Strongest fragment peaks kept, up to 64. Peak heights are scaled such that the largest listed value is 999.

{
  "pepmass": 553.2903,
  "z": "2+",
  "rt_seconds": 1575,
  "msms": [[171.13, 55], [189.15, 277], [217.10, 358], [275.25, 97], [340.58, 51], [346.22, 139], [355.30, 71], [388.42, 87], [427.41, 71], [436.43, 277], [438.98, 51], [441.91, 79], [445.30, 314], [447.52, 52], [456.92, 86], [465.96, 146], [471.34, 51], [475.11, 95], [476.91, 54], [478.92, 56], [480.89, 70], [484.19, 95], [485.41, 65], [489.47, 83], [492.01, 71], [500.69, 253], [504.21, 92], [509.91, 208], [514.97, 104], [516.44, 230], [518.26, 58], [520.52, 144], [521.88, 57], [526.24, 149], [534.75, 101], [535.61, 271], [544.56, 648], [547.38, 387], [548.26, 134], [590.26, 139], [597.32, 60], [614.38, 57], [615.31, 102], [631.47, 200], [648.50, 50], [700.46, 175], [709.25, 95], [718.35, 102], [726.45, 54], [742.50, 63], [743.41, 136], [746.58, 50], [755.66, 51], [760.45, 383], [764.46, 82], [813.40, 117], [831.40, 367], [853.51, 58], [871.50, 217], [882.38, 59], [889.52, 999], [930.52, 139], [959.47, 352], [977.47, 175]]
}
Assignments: 189.15 -> a2, 217.10 -> b2, 275.25 -> y2, 346.22 -> b3, 388.42 -> y3, 436.43 -> y7-H2O++, 445.30 -> y7++, 475.11 -> b4, 509.91 -> y8++, 516.44 -> y4, 544.56 -> precursor-H2O++, 590.26 -> b5, 614.38 -> y5-NH3, 631.47 -> y5, 718.35 -> b6, 742.50 -> y6-H2O, 743.41 -> y6-NH3, 760.45 -> y6, 813.40 -> b7-H2O, 831.40 -> b7, 871.50 -> y7-H2O, 889.52 -> y7, 959.47 -> b8
Candidate peptides:
1) SEEEDKLKK | almost certain
PTMs: none
Elemental formula: C46H80N12O19
Calculated monoisotopic mass: 1104.5663 Da
Intensity explained: 59%
Bonds covered: 8 of 8
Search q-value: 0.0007
Protein match: L-lactate dehydrogenase (LOC110088549, A0A6J0V0Z8)
Residues: 310-318
Organism: Pogona vitticeps
Precursor neutral mass: 1104.566 Da
Order not fixed by the main ion series: none

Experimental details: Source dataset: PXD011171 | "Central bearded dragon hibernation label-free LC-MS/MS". Species of origin: Pogona vitticeps. The protease here was trypsin. Instrument | Orbitrap Fusion Lumos. Low-resolution MS/MS; allow 0.5 m/z on fragment masses.